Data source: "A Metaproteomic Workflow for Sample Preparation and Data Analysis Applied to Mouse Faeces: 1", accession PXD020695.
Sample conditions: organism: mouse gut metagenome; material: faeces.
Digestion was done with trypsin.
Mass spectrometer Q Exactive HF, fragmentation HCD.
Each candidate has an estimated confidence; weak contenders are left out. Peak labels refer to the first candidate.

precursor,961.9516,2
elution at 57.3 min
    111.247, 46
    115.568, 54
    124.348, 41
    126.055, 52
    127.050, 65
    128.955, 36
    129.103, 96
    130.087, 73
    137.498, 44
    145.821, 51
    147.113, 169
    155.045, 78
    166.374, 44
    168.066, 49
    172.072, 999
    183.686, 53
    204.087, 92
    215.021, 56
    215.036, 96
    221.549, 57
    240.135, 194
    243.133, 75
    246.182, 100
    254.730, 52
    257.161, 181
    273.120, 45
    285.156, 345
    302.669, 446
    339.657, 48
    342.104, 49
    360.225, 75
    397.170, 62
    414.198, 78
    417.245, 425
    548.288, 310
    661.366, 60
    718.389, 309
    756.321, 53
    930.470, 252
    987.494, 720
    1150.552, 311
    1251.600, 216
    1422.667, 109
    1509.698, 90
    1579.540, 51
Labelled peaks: 147.113 y1 +K, 246.182 y2 +V, 360.225 y3 +N, 417.245 y4 +G, 548.288 y5 +M, 661.366 y6 +L, 718.389 y7 +G, 930.470 y9 +PD, 987.494 y10 +G, 1150.552 y11 +Y, 1251.600 y12 +T, 1422.667 y14 +GN, 1509.698 y15 +S, 172.072 b2 +GN, 285.156 b3 +I, 414.198 b4 +E, 129.103 y1-H2O, 130.087 y1-NH3, 155.045 b2-NH3, 397.170 b4-NH3, 756.321 b8-NH3, 257.161 a3, 243.133 IE internal, 273.120 GNT internal
Best candidate: GNIESGNTYGPDGLMGNVK (prob. 99%)
Modified residues: none; Elemental formula: C80H127N23O30S; Calculated monoisotopic mass: 1921.8840 Da; Precursor mass error: +2.4 ppm; Intensity explained: 76%; Bonds covered: 15 of 18; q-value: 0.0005